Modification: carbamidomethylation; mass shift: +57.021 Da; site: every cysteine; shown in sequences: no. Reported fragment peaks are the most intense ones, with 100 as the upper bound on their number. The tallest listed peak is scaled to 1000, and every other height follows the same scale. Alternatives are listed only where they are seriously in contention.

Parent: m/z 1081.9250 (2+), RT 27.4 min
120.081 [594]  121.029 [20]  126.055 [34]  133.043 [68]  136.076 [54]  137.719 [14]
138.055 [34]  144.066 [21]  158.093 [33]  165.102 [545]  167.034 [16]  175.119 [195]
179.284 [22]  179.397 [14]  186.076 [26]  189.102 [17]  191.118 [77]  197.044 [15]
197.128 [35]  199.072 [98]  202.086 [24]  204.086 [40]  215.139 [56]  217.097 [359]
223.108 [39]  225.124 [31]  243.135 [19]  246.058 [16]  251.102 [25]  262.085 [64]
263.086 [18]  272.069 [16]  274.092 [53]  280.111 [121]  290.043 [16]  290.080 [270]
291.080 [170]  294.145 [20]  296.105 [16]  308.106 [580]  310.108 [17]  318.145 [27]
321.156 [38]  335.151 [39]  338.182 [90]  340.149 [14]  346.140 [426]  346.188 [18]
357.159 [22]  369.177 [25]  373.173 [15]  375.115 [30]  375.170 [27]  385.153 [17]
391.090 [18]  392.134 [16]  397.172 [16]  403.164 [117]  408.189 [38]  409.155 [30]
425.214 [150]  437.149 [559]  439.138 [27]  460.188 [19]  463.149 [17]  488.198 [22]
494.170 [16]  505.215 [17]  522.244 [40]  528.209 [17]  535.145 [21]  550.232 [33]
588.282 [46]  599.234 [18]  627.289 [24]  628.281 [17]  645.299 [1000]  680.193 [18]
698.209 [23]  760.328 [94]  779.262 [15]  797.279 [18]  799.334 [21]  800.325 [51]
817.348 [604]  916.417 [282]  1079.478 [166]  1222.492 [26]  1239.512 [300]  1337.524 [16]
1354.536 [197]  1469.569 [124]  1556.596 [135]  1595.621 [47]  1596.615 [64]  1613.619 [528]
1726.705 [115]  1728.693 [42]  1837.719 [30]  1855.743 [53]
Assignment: FCEIGSDDCYVGDGYSYR
Probability: 99%
Modifications: only the fixed ones; Formula: C92H127N23O34S2; Theoretical neutral mass: 2161.8357 Da; Precursor mass error: -0.1 ppm; Share of listed intensity explained: 73%; Cleavages seen: 16 of 17; Order not fixed by the main ion series: F1-C2
Explained peaks:
  120.081 imm. F
  133.043 imm. C(cam)
  136.076 imm. Y
  158.093 y1-NH3
  175.119 y1
  215.139 int(EI-CO)
  223.108 int(YS-CO)
  225.124 int(EI-H2O)
  243.135 int(EI)
  251.102 int(YS)
  262.085 int(CE-CO)
  272.069 int(CE-H2O)
  280.111 a2
  290.080 int(CE)
  308.106 b2
  321.156 y2-NH3
  338.182 y2
  373.173 int(IGSD)
  375.115 int(GSDD)
  385.153 int(CEI-H2O)
  391.090 int(DDC)
  403.164 int(CEI)
  408.189 y3-NH3
  409.155 a3
  425.214 y3
  437.149 b3
  460.188 int(CEIG)
  550.232 b4
  588.282 y4
  627.289 y5-H2O
  645.299 y5
  760.328 y6
  799.334 y7-H2O
  800.325 y7-NH3
  817.348 y7
  916.417 y8
  1079.478 y9
  1222.492 y10-NH3
  1239.512 y10
  1354.536 y11
  1469.569 y12
  1556.596 y13
  1595.621 y14-H2O
  1596.615 y14-H2O iso1
  1613.619 y14
  1726.705 y15
  1837.719 y16-H2O
  1855.743 y16

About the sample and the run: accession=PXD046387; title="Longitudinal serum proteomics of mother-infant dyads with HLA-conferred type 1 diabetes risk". The sample derives from Homo sapiens. Serum diluted in 8 M urea, reduced (DTT), alkylated (IAA), trypsin digested, SepPak desalted; 500 ng on EASY-nLC 1200 with 40 cm C18 column, Q Exactive HF, data-dependent top-15 HCD. Experimental condition: material: serum; clinical group: HLA-conferred type 1 diabetes risk; time: time of delivery. Proteolytic enzyme: trypsin. Acquired on Q Exactive HF with HCD.